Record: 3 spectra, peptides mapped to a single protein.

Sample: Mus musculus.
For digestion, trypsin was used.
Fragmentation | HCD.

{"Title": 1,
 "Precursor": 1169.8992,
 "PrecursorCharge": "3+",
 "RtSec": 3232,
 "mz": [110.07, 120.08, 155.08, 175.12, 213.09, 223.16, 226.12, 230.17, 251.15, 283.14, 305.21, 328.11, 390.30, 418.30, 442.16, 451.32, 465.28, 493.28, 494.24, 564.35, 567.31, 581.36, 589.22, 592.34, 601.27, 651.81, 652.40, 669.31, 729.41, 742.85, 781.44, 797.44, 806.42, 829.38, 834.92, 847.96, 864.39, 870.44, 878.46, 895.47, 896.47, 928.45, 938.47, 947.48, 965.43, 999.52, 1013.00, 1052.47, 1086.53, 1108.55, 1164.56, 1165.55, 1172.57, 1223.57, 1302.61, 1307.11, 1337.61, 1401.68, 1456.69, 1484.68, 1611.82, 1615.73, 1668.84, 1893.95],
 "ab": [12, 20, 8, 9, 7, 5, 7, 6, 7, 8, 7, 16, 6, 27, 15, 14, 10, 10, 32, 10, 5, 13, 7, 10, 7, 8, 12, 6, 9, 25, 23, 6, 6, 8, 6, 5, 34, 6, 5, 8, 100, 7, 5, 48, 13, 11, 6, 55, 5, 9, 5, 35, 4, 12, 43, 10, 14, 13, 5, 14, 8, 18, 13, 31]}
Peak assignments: 175.12 y1 | 494.24 y4 | 864.39 y8 | 965.43 y9 | 1052.47 y10 | 1165.55 y11 | 1302.61 y12 | 651.81 y12++ | 1401.68 y13 | 1611.82 y15 | 806.42 y15++ | 1668.84 y16 | 834.92 y16++ | 870.44 y17++ | 1893.95 y19 | 947.48 y19++ | 1013.00 y20++ | 1086.53 y21++ | 418.30 b1 | 581.36 b2 | 652.40 b3 | 781.44 b4 | 896.47 b5 | 1108.55 b7 | 938.47 y19-H2O++ | 878.46 b5-H2O | 390.30 a1 | 155.08 internal PG | 213.09 internal DP | 223.16 internal HL-CO | 226.12 internal PGA | 251.15 internal HL | 283.14 internal PGAG | 328.11 internal DPD | 442.16 internal DPDN | 493.28 internal PGAGPL | 589.22 internal PSADMS | 110.07 immonium H | 120.08 immonium F | 305.21 whole tag
Possible peptides:
- (tmtpro)-IYAEDPDNNFMPGAGPLVHLSTPSADMSTR: near certain, 99%

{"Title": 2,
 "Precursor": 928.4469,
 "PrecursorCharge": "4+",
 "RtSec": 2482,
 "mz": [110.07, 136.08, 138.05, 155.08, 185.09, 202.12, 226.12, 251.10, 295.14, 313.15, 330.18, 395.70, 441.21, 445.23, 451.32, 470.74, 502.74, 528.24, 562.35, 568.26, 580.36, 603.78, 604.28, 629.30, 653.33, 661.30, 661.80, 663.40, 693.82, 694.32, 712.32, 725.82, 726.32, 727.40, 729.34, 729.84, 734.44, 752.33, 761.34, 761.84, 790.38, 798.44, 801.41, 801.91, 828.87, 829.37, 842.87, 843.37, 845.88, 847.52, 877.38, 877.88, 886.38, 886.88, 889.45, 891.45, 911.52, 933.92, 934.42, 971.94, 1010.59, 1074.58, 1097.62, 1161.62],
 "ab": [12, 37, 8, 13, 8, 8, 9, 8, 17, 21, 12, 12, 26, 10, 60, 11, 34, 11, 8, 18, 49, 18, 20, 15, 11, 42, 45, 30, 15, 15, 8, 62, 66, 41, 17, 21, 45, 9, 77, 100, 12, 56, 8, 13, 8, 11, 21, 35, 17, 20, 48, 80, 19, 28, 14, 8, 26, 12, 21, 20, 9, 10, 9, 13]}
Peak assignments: 451.32 y1 | 580.36 y2 | 727.40 y3 | 798.44 y4 | 911.52 y5 | 1074.58 y6 | 1161.62 y7 | 801.41 y11++ | 653.33 b3 | 790.38 b4 | 395.70 b4++ | 889.45 b5 | 445.23 b5++ | 502.74 b6++ | 568.26 b7++ | 603.78 b8++ | 661.30 b9++ | 725.82 b10++ | 761.34 b11++ | 842.87 b12++ | 886.38 b13++ | 562.35 y2-H2O | 663.40 y3-CH4SO | 734.44 y4-CH4SO | 847.52 y5-CH4SO | 1010.59 y6-CH4SO | 1097.62 y7-CH4SO | 752.33 b11-H2O++ | 877.38 b13-H2O++ | 933.92 b14-H2O++ | 934.42 b14-NH3++ | 155.08 internal GP | 185.09 internal PS | 226.12 internal GPA | 251.10 internal YS | 295.14 internal PSQ-H2O | 313.15 internal PSQ | 441.21 internal PSQQ | 528.24 internal PSQQS | 110.07 immonium H | 136.08 immonium Y | 604.28 b8++ iso1 | 661.80 b9++ iso1 | 726.32 b10++ iso1 | 761.84 b11++ iso1 | 801.91 y11++ iso1 | 843.37 b12++ iso1 | 877.88 b13-H2O++ iso1 | 886.88 b13++ iso1
Possible peptides:
- (tmtpro)-NSM(ox)HVDMADEAYSIGPAPSQQSYLAM(ox)EK(tmtpro): near certain, 99%

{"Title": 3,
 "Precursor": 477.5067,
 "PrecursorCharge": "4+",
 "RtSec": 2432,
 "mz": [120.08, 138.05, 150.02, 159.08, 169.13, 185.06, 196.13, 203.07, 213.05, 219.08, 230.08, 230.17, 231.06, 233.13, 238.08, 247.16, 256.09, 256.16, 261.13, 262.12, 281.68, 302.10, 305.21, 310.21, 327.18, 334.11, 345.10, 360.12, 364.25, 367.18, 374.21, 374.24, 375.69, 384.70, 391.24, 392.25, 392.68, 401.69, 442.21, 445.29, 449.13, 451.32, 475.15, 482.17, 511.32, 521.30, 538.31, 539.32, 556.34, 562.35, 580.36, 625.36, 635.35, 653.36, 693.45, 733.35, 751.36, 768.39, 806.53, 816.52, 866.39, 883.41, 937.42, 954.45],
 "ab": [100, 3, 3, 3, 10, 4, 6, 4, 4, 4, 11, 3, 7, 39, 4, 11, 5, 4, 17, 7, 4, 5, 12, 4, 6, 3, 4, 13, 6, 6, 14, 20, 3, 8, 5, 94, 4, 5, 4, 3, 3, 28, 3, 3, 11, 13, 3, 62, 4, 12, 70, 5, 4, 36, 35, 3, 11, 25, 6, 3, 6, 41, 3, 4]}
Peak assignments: 451.32 y1 | 580.36 y2 | 693.45 y3 | 806.53 y4 | 392.25 b1 | 539.32 b2 | 653.36 b3 | 768.39 b4 | 883.41 b5 | 954.45 b6 | 562.35 y2-H2O | 281.68 y2-H2O++ | 521.30 b2-H2O | 635.35 b3-H2O | 751.36 b4-NH3 | 866.39 b5-NH3 | 937.42 b6-NH3 | 364.25 a1 | 511.32 a2 | 625.36 a3 | 203.07 internal DD-CO | 219.08 internal AM(ox) | 230.08 internal ND | 231.06 internal DD | 233.13 internal M(ox)L-CO | 261.13 internal M(ox)L | 262.12 internal FN | 302.10 internal DDA | 334.11 internal DAM(ox) | 345.10 internal NDD | 374.21 internal M(ox)LI | 449.13 internal DDAM(ox) | 120.08 immonium F | 305.21 whole tag
Possible peptides:
- (tmtpro)-SFNDDAM(ox)LIEK(tmtpro): near certain, 99%

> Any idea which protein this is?
Methylcrotonoyl-CoA carboxylase subunit alpha, mitochondrial (Mccc1, Q99MR8).

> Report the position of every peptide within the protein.
NSMHVDMADEAYSIGPAPSQQSYLAMEK (81-108), SFNDDAMLIEK (234-244), IYAEDPDNNFMPGAGPLVHLSTPSADMSTR (382-411).

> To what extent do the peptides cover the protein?
The protein has 717 residues and they cover 69 of them (10%).